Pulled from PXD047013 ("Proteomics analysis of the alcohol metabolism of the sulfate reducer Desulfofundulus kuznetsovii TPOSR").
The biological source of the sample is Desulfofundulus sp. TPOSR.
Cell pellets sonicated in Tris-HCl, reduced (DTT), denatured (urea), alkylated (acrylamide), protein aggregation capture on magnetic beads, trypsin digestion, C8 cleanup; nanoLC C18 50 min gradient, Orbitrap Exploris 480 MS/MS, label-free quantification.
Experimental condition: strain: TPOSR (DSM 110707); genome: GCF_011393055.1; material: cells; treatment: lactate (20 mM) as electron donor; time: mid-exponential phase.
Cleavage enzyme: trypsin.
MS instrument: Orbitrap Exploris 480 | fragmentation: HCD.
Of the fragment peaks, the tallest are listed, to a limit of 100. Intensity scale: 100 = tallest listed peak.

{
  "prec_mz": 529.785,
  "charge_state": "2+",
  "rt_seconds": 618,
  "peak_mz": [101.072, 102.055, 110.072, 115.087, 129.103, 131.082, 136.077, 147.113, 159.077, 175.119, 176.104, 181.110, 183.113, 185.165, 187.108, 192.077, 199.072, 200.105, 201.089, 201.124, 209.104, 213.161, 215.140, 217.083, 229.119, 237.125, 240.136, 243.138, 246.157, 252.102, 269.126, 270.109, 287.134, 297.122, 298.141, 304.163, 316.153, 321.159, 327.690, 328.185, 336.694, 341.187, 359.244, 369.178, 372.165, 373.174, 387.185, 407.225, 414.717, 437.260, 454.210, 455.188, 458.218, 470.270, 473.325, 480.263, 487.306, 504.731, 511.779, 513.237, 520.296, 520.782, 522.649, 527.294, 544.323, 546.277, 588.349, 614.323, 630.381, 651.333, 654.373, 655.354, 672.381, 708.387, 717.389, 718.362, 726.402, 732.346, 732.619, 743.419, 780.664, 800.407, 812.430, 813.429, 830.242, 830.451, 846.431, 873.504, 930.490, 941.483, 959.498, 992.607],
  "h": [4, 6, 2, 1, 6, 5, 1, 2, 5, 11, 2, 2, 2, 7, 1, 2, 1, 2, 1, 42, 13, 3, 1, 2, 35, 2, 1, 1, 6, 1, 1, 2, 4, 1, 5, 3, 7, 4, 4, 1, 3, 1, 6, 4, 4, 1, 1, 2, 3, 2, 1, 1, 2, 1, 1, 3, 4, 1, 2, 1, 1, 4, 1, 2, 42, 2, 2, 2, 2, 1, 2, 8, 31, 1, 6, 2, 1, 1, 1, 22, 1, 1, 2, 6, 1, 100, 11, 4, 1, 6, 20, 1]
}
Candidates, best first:
* VESAQGQLAR (0.99)
Modified residues: none
Intensity explained: 73%
Bond coverage: 9 of 9
From protein: 2-oxoglutarate ferredoxin oxidoreductase subunit alpha (SAMN02745219_02100, A0A1M6HUB1)
Precursor neutral mass: 1057.555 Da
Termini: one end was not made by the enzyme
Order taken from the database: none
Identified fragments:
| m/z | ion |
|---|---|
| 175.119 | y1+ |
| 246.157 | y2+ |
| 359.244 | y3+ |
| 487.306 | y4+ |
| 544.323 | y5+ |
| 672.381 | y6+ |
| 336.694 | y6++ |
| 743.419 | y7+ |
| 830.451 | y8+ |
| 959.498 | y9+ |
| 229.119 | b2+ |
| 316.153 | b3+ |
| 387.185 | b4+ |
| 470.270 | y4-NH3+ |
| 527.294 | y5-NH3+ |
| 655.354 | y6-NH3+ |
| 813.429 | y8-NH3+ |
| 941.483 | y9-H2O+ |
| 298.141 | b3-H2O+ |
| 369.178 | b4-H2O+ |
| 201.124 | a2+ |
| 520.782 | parent-H2O++ |
| 131.082 | int(SA-CO) |
| 159.077 | int(SA) |
| 199.072 | int(ES-H2O) |
| 200.105 | int(AQ) |
| 217.083 | int(ES) |
| 269.126 | int(SAQ-H2O) |
| 287.134 | int(SAQ) |
| 101.072 | immonium Q |
| 102.055 | immonium E |